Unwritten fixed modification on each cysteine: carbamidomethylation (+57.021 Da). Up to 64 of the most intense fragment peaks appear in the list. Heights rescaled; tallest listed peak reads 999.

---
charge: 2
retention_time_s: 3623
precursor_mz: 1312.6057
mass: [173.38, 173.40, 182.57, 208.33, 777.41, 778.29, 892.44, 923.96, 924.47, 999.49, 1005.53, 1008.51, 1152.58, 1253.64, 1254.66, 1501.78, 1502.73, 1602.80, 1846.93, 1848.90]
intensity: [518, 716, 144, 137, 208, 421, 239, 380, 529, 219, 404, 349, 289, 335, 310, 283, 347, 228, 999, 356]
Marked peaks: y7 at 777.41, y8 at 892.44, y9 at 1005.53, y10 at 1152.58, y11 at 1253.64, y13 at 1501.78, y14 at 1602.80, y16 at 1846.93, y16^2 at 923.96, b7 at 778.29, y18-NH3^2 at 999.49, y16^2 M+1 at 924.47
Top hit: DDYTDPAPFTTFTFLDATTELSR, probability 0.90
PTMs: none | Theoretical neutral mass: 2623.1966 Da | Matched intensity: 61% | Bonds covered: 8 of 22 | Protein: ATP synthase subunit beta (atpD1, A0A0D8FYN2) | Organism: Ferrimicrobium acidiphilum | Measured neutral mass: 2623.197 Da | Termini: one end was not made by the enzyme | Residues the ladder does not order: D1-A7, P8-F9, T11-F12, A17-R23

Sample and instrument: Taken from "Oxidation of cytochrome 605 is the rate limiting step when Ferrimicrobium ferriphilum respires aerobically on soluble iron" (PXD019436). Organism(s): Ferrimicrobium acidiphilum DSM 19497. Recorded for this sample: run type: fraction series; strain: DSM 19497; material: cells; fraction: basic reverse phase fraction 12. Proteolytic enzyme: trypsin. Fragmentation by HCD; spectra measured on Orbitrap Fusion.